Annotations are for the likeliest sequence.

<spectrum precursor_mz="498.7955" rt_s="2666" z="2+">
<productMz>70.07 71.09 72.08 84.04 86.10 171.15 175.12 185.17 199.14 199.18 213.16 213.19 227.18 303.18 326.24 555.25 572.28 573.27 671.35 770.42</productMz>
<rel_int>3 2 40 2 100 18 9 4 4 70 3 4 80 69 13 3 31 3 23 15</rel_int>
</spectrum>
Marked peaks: 175.12: y1, 303.18: y2, 572.28: y5, 671.35: y6, 770.42: y7, 227.18: b2, 326.24: b3, 555.25: y5-NH3, 199.18: a2, 171.15: internal VV-CO, 185.17: internal LV-CO, 199.14: internal VV, 213.16: internal LV, 70.07: imm P, 72.08: imm V, 84.04: imm Q-NH3, 86.10: imm L/I
Leading candidate: LLVVGPDQR
Probability correct: 99%
Mass error: +0.1 ppm | Bonds covered: 5 of 8 | Measured neutral mass: 995.576 Da | Order not shown by the fragments: G5-D7

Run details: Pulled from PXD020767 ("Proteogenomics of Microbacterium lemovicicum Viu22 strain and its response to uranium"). Sample organism: Microbacterium sp. LEw-1055. Recorded for this sample: strain: Viu22. The proteins were cleaved with trypsin. Run on Q Exactive HF.